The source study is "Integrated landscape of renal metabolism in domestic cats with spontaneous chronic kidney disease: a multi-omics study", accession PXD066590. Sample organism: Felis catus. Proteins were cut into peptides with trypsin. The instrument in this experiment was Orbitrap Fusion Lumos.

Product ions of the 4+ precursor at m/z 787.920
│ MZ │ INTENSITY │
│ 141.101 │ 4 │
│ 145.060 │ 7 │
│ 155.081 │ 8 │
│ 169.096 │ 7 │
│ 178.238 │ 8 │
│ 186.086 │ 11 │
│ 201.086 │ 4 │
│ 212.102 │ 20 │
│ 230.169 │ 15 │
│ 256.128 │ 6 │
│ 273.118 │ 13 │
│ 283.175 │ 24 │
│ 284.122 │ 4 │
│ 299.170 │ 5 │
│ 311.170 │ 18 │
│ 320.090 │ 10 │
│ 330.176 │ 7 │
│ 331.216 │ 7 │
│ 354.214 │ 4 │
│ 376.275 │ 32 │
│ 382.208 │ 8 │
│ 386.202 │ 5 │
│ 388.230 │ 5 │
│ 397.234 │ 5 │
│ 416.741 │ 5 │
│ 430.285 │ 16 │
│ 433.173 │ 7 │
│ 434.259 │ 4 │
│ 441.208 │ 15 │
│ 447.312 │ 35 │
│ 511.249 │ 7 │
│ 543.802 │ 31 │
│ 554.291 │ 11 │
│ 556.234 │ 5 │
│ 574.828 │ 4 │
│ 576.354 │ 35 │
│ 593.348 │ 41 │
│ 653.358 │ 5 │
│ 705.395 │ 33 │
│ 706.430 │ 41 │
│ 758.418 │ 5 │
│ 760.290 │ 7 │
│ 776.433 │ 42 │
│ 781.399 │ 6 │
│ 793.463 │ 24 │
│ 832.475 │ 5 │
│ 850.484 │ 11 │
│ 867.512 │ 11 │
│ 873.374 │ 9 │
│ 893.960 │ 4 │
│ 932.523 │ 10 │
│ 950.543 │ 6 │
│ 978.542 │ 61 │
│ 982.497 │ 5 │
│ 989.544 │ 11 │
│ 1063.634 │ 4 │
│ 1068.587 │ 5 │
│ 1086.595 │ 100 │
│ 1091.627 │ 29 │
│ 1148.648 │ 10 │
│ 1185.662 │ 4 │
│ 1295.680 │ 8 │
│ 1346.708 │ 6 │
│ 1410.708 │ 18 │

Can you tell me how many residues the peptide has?
Residue count: 27.

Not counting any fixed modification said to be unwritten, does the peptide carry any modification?
Yes, the peptide has a TMT 6/10/11-plex tag on the N-terminus, oxidation on M10 and a TMT 6/10/11-plex tag on K27.

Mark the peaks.
y1 +K[TMT6plex] 376.275
y2 +A 447.312
y3 +E 576.354
y4 +E 705.395
y5 +A 776.433
y7 +GV 932.523
y8 +G 989.544
y9 +P 1086.595
y9^2+ 543.802
y10 +V 1185.662
b1 +[TMT6plex]-T 331.216
b2 +V 430.285
b3 +Y 593.348
b4 +I 706.430
b5 +S 793.463
b6 +G 850.484
b7 +Q 978.542
b8 +I 1091.627
b9 +G 1148.648
b10 +M[Oxidation] 1295.680
b11 +D 1410.708
y5-H2O 758.418
y9-H2O 1068.587
b6-H2O 832.475
b11-CH4SO 1346.708
a7 950.543
a8 1063.634
int PA-CO 141.101
int SG 145.060
int PG 155.081
int PA 169.096
int GQ 186.086
int AE 201.086
int PGG 212.102
int PAS 256.128
int SGQ 273.118
int DPA 284.122
int GQI 299.170
int VPGG 311.170
int GM[Oxidation]D 320.090
int PGGVA 382.208
int ISGQ 386.202
int IGM[Oxidation]D 433.173
int PASGQ 441.208
int PGGVAE 511.249
int PASGQL 554.291
tag ion 230.169

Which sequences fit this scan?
{"[TMT6plex]-TVYISGQIGM[Oxidation]DPASGQLVPGGVAEEAK[TMT6plex]": "99%"}

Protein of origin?
2-iminobutanoate/2-iminopropanoate deaminase (A0ABI7YKF6), residues 194 to 220.

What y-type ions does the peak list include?
y1, y2, y3, y4, y5, y7, y8, y9 and y10.